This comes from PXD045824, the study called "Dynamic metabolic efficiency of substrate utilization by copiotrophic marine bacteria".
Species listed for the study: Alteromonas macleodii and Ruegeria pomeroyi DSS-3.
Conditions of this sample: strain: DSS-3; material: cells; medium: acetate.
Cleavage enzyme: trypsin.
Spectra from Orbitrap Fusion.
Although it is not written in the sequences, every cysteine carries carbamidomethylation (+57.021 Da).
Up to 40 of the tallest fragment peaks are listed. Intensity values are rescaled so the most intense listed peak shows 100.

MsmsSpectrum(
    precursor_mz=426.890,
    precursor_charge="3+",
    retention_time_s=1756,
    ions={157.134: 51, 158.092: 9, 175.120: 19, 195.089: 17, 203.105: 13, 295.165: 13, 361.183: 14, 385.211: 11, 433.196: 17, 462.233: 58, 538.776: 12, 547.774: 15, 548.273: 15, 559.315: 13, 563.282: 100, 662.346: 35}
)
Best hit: ALHGTHVTTGER
Assignment confidence: 99%
Mods: none
Elemental formula: C53H87N19O18
Theoretical neutral mass: 1277.6476 Da
Share of listed intensity explained: 88%
Backbone bonds with an ion: 6 of 11
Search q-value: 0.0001
Taxon: Ruegeria pomeroyi
Assigned peaks:
563.28 → y5+
462.23 → y4+
157.13 → a2+
662.35 → y6+
175.12 → y1+
195.09 → int HG
433.20 → int HGTH
548.27 → y10++ 13C
547.77 → y10++
361.18 → y3+
203.11 → int TT
158.09 → y1-NH3+